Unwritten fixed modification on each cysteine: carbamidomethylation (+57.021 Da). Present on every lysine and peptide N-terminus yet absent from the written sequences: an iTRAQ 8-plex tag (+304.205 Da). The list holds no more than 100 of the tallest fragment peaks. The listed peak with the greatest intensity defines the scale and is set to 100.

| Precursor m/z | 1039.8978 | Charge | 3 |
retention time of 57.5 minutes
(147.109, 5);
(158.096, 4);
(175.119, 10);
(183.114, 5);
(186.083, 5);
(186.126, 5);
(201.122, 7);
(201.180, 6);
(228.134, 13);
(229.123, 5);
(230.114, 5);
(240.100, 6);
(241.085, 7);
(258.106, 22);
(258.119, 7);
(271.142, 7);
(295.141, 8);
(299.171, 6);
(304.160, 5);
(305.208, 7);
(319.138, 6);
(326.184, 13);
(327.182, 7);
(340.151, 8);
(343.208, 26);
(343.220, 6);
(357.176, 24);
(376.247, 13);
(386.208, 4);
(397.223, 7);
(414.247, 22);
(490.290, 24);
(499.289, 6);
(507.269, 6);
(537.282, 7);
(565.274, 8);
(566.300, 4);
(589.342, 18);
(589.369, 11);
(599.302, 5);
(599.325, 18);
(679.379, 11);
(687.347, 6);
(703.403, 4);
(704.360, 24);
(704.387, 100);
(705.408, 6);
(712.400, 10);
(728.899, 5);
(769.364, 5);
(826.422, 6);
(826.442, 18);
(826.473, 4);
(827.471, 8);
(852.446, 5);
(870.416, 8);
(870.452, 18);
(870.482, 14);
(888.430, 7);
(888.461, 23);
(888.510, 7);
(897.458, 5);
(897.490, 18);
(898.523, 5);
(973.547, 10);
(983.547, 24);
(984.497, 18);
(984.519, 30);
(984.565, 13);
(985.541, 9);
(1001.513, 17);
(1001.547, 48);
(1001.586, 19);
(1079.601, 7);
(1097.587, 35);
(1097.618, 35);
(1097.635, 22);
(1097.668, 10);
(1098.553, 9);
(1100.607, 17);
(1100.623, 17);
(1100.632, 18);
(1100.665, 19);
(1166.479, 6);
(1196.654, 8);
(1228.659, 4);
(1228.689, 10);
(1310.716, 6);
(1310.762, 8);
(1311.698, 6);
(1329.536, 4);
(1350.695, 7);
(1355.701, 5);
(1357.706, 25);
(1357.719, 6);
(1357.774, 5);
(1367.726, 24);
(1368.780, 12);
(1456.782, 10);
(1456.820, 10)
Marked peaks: 704.387 [b4], 1001.547 [b7], 1097.618 [y11], 984.519 [y10], 343.208 [y3], 490.290 [b2], 983.547 [b7-H2O], 1367.726 [y14], 357.176 [internal VQE], 888.461 [b6], 414.247 [y4], 258.106 [internal QE], 897.490 [y9], 599.325 [y6], 870.452 [b6-H2O], 826.442 [y8], 1100.623 [b8], 376.247 [b1], 326.184 [y3-NH3], 228.134 [internal VQ], 589.369 [b3], 712.400 [y7], 175.119 [y1], 1228.689 [b9], 1456.782 [b11], 1196.654 [y12], 295.141 [internal FF], 271.142 [internal GNV], 1350.695 [y14-NH3], 397.223 [y4-NH3], 1079.601 [y11-H2O], 201.122 [internal SL], 1310.716 [y13], 1357.719 [b10], 319.138 [internal FGN], 299.171 [internal ANL], 183.114 [internal SL-H2O], 230.114 [internal QE-CO]
Candidate peptides:
1. ANVDPSLVQEVFFGNVLSANLGQAPAR [0.99]
Intensity explained: 54% | Backbone bonds with an ion: 22 of 26 | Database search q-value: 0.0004 | Precursor neutral mass: 3116.672 Da

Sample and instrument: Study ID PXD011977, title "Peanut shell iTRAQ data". The origin of the sample is Arachis hypogaea. Recorded for this sample: run type: fraction series; material: shell; extract: high-pH reversed-phase peptide fraction; itraq channels: mixed treatment conditions. Digestion enzyme: trypsin. Data were collected on TripleTOF 5600.